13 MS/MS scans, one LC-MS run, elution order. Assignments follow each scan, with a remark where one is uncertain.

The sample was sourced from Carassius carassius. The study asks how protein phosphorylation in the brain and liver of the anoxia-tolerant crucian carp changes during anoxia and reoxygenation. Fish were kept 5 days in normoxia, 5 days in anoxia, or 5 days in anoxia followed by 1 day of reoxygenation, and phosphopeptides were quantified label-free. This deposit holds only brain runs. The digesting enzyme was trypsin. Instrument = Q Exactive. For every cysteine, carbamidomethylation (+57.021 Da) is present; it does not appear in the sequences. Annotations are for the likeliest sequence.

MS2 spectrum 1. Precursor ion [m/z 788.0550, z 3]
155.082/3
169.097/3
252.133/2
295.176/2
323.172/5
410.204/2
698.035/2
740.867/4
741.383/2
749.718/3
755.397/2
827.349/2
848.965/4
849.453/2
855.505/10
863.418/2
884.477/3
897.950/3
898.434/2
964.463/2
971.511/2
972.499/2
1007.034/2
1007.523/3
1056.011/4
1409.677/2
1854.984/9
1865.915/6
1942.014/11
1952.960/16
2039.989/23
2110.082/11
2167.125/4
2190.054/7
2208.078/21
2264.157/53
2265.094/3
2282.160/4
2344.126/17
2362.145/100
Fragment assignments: y8 at 855.505 | y14^2 at 740.867 | y17^2 +TNV at 897.950 | y18 +A at 1865.915 | y19 +S at 1952.960 | y20 +S at 2039.989 | y21^2 +A at 1056.011 | y22 +P at 2208.078 | y23 +G at 2265.094 | b2 +PG at 155.082 | b3 +P at 252.133 | b4 +A at 323.172 | b5 +S at 410.204 | y17-H3PO4^2 at 848.965 | y18-H3PO4^2 at 884.477 | y19-H3PO4 at 1854.984 | y20-H3PO4 at 1942.014 | y20-H3PO4^2 at 971.511 | y21-H3PO4^2 at 1007.034 | y22-H3PO4 at 2110.082 | y22-H2O at 2190.054 | y23-H3PO4 at 2167.125 | b16-H3PO4 at 1409.677 | a4 at 295.176 | precursor-H3PO4^3 at 755.397 | precursor at 2362.145 | int PA at 169.097
Putative peptide: PGPASSATNVGASSRS(ph)PSKTVAPR (0.65); alternatively PGPASSATNVGASS(ph)RSPSKTVAPR (0.10); alternatively PGPASSATNVGAS(ph)SRSPSKTVAPR (0.10)
The peaks do not settle the modification site.

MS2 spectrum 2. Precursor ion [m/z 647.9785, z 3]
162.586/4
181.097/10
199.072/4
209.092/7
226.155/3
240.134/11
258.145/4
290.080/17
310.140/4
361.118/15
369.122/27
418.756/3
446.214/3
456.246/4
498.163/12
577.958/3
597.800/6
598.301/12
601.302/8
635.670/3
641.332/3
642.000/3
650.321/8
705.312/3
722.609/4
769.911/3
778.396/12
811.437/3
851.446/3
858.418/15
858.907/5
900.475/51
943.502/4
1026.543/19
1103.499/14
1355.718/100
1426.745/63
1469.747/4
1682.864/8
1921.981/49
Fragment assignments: y9 at 900.475 | y13 at 1355.718 | y14 +A at 1426.745 | y15^2 +E at 778.396 | y16^2 +C at 858.418 | b2-H2O at 209.092 | b3-H2O at 369.122 | b4-H2O at 498.163 | int KP at 226.155 | int EK-H2O at 240.134 | int EK at 258.145 | int CE at 290.080 | int CEA at 361.118 | int PTEK at 456.246
Putative peptide: EPCEAPTEKPDVQSGAVK (0.90)

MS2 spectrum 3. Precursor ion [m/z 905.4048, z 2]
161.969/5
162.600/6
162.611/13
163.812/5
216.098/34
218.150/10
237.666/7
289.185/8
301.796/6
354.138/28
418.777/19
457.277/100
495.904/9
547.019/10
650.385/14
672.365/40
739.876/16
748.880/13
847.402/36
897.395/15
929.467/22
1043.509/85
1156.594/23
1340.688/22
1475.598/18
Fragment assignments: y2 +AK at 218.150 | y3 +A at 289.185 | y5 +PA at 457.277 | y7 +SQ at 672.365 | y9 +QE at 929.467 | y10 +N at 1043.509 | y11 +L at 1156.594 | y13 +PS at 1340.688 | b2 +SQ at 216.098
Putative peptide: SQSS(ph)PSLNQESQPAAAK (0.85); alternatively SQS(ph)SPSLNQESQPAAAK (0.15)
The peaks do not settle the modification site.

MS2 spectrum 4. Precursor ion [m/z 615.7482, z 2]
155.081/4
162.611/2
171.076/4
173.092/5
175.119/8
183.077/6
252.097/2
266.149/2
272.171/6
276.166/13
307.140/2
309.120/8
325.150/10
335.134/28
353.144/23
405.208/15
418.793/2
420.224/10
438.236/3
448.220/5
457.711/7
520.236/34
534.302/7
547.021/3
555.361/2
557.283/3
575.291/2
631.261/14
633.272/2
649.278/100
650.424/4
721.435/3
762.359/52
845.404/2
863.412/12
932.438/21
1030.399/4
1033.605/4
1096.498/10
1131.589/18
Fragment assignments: y1 +R at 175.119 | y2 +T at 276.166 | y3 +E at 405.208 | y4 +D at 520.236 | y5 +E at 649.278 | y6 +L at 762.359 | y7 +T at 863.412 | y8 +S(ph) at 1030.399 | y5-H2O at 631.261 | y7-H2O at 845.404 | y8-H3PO4 at 932.438 | b2-H2O at 183.077 | a2 at 173.092
Putative peptide: EAS(ph)TLEDETR (0.98)

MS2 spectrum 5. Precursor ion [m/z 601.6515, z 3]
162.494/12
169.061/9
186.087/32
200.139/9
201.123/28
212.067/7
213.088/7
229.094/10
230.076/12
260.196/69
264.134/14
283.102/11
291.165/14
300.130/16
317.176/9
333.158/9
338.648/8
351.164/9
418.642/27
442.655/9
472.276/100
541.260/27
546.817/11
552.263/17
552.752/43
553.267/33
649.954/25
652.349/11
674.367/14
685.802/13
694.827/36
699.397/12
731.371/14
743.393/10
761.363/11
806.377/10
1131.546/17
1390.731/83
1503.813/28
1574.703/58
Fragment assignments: y2 +LK at 260.196 | y4 +PD at 472.276 | y6 +NI at 699.397 | y11^2 at 652.349 | y12 +S at 1390.731 | y13 +L at 1503.813 | b2 +AN at 186.087 | b3 +N at 300.130 | b2-NH3 at 169.061 | b3-NH3 at 283.102 | int LS at 201.123 | int PD at 213.088 | int NN at 229.094
Putative peptide: ANNLSTNNKFNIPDLK (0.90)

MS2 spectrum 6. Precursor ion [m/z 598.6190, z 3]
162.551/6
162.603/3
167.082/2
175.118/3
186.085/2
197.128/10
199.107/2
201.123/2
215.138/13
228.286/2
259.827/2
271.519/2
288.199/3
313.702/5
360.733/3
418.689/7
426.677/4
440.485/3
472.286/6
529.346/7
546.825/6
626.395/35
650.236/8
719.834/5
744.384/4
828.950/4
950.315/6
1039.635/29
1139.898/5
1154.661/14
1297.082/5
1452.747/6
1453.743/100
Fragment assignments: y1 +R at 175.118 | y2 +L at 288.199 | y5 +GLA at 529.346 | y6 +P at 626.395 | y6^2 at 313.702 | y10 at 1039.635 | y11 +D at 1154.661 | y14-H3PO4 at 1453.743 | b8-H2O at 950.315 | a2 at 215.138 | int LS at 201.123
Putative peptide: ELDS(ph)DDGRLSPGLALR (0.90)

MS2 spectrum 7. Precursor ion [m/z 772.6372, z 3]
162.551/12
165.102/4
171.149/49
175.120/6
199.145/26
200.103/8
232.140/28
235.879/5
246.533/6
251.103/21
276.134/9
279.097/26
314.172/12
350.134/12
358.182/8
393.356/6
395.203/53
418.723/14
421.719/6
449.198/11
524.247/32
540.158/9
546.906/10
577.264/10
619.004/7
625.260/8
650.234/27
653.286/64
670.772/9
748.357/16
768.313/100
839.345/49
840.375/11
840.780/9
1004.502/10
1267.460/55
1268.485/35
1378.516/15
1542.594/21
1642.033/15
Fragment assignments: y1 +R at 175.120 | y2 +G at 232.140 | y3 +Y at 395.203 | y4 +E at 524.247 | y5 +E at 653.286 | y6 +D at 768.313 | y7 +A at 839.345 | b2 +VV at 199.145 | b3 +D at 314.172 | y11-H3PO4 at 1267.460 | y13-H3PO4 at 1542.594 | a2 at 171.149 | int AQ at 200.103 | int DY-CO at 251.103 | int QF at 276.134 | int DY at 279.097 | int DYA at 350.134
Putative peptide: VVDYAQFQES(ph)DDADEEYGR (0.99)

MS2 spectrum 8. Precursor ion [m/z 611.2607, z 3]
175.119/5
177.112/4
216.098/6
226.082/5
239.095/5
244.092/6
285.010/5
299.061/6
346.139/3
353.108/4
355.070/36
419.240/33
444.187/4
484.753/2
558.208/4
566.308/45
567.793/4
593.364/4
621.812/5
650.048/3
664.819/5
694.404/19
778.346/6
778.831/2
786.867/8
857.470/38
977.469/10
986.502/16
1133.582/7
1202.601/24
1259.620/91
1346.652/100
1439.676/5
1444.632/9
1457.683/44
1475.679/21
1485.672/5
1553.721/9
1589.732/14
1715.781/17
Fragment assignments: y1 +R at 175.119 | y3 +PF at 419.240 | y4 +F at 566.308 | y5 +K at 694.404 | y6 +Y at 857.470 | y7 +E at 986.502 | y8 +F at 1133.582 | y11 +SGS(ph) at 1444.632 | y7-H2O^2 at 484.753 | y9-H3PO4 at 1202.601 | y10-H3PO4 at 1259.620 | y11-H3PO4 at 1346.652 | y12-NH3^2 at 778.831 | y13-H3PO4 at 1589.732 | int NE-CO at 216.098 | int NE-H2O at 226.082 | int NE at 244.092
Putative peptide: GSNESGS(ph)FEYKFPFR (0.95)

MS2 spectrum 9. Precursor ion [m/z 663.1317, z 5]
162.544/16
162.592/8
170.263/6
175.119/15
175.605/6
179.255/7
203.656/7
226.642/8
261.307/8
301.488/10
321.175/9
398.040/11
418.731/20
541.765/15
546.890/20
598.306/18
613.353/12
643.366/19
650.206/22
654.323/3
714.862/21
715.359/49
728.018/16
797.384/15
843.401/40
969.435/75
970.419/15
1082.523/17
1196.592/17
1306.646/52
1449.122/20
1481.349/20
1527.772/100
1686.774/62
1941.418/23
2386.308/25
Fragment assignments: y1 +R at 175.119 | y6 at 797.384 | y8 +GD at 969.435 | y9 +I at 1082.523 | y9^2 at 541.765 | y10^2 +L at 598.306 | y15^2 at 843.401 | b13^2 at 714.862 | b14 +V at 1527.772 | y11-NH3 at 1306.646
Putative peptide: AIHGKDGKDYITEVVGSSMQLIGDHQLEDR (0.90)

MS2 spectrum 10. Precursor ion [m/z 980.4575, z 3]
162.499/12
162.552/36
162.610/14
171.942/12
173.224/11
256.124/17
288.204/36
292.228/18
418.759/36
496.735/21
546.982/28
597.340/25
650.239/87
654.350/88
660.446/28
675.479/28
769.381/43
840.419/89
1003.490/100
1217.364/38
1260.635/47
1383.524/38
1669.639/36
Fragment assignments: y2 +IR at 288.204 | y5 +PPD at 597.340 | y6 +G at 654.350 | y7 +D at 769.381 | y8 +A at 840.419 | y9 +Y at 1003.490 | y12 +GSI at 1260.635
Putative peptide: KAPT(ph)PTQVS(ph)PQEAAIGSIYADGPPDIR (0.65); alternatively KAPTPT(ph)QVS(ph)PQEAAIGSIYADGPPDIR (0.20); alternatively KAPT(ph)PT(ph)QVSPQEAAIGSIYADGPPDIR (0.05)
The peaks do not settle the modification site.

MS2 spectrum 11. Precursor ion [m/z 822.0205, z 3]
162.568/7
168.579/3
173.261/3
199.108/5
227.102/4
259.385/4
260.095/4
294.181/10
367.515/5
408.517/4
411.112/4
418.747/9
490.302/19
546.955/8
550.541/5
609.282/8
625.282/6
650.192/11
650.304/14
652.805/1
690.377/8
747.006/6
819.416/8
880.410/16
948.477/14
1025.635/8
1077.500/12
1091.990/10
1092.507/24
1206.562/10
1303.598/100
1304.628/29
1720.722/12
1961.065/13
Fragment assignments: y2 +FK at 294.181 | y4 +PV at 490.302 | y6 +EA at 690.377 | y7 +E at 819.416 | y8 +E at 948.477 | y9 +E at 1077.500 | y10 +E at 1206.562 | y11 +P at 1303.598 | int PE-CO at 199.108 | int PE at 227.102
Putative peptide: IS(ph)DES(ph)LDKIPEEEEEAPVFK (0.90)

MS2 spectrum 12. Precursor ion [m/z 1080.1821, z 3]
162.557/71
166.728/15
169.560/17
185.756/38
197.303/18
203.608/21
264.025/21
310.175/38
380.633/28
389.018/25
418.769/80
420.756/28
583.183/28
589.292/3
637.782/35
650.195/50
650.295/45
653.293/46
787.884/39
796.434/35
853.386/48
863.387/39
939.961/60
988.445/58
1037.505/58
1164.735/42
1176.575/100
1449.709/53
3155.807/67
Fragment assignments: y2 +YK at 310.175 | y5 +PMD at 653.293 | y7 +EA at 853.386 | y9 +AL at 1037.505 | y13 at 1449.709 | b10^2 at 637.782 | b17^2 at 988.445 | b7-H3PO4 at 796.434 | b10-H3PO4 at 1176.575
Putative peptide: VTQRELS(ph)NEHVTESVADLLALEAPMDYK (0.60); alternatively VT(ph)QRELSNEHVTESVADLLALEAPMDYK (0.30)
The peaks do not settle the modification site.

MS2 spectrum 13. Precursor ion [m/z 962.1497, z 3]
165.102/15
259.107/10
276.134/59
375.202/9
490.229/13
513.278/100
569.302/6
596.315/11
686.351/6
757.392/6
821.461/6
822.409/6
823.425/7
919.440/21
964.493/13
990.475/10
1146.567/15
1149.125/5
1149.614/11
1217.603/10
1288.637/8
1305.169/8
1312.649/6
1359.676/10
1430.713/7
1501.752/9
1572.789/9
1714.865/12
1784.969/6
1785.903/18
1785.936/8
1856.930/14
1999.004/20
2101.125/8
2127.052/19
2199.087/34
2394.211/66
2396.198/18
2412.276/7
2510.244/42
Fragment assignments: y11 at 1312.649 | b12 at 1430.713 | b13 +A at 1501.752 | b14 +A at 1572.789 | b19 at 2101.125 | y6-H3PO4 at 686.351 | y21-H2O at 2394.211
Putative peptide: LEETLTKVLCENAALKSTVLDS(ph)QNK (0.50); alternatively LEETLTKVLCENAALKS(ph)TVLDSQNK (0.05)
The peaks do not settle the modification site.